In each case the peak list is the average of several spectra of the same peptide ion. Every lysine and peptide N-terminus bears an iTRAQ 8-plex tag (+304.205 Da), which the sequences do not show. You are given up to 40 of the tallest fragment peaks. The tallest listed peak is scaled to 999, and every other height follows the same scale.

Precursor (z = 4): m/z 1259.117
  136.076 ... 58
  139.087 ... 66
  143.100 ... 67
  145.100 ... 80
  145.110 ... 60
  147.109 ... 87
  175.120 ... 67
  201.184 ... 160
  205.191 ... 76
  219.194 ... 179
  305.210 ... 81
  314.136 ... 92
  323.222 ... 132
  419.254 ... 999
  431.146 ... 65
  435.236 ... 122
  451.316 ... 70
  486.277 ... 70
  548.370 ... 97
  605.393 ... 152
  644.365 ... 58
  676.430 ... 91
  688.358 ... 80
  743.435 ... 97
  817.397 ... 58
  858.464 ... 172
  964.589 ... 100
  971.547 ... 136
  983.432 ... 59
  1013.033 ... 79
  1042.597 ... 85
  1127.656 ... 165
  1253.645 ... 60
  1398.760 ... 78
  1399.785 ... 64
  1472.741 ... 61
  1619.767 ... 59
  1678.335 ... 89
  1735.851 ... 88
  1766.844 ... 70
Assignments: 136.076: immonium Y; 175.120: y1; 305.210: cleaved tag; 314.136: int PSE; 419.254: b1; 431.146: int AEDN[Deamidated]; 435.236: y3; 644.365: b3; 743.435: b4; 858.464: b5; 964.589: y5; 971.547: b6; 1013.033: y15^2+; 1042.597: b7; 1127.656: y6; 1398.760: y9; 1399.785: y9 iso1; 1472.741: b11; 1619.767: b12; 1766.844: b13
Proposed peptide: NPQVDIAEDN[Deamidated]AFFPSEYSLSQYTSPVSDLDGVDYPKPYR
Reliability: 90%
Lower-ranked matches: none close
Modifications: deamidation on N10
Formula: C213[13C]14H334N52[15N]2O75
Theoretical neutral mass: 5032.4392 Da
Explained intensity: 60%
Bond coverage: 15 of 38
Species: Escherichia coli

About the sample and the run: Sample species: Escherichia coli. Fragmentation | HCD.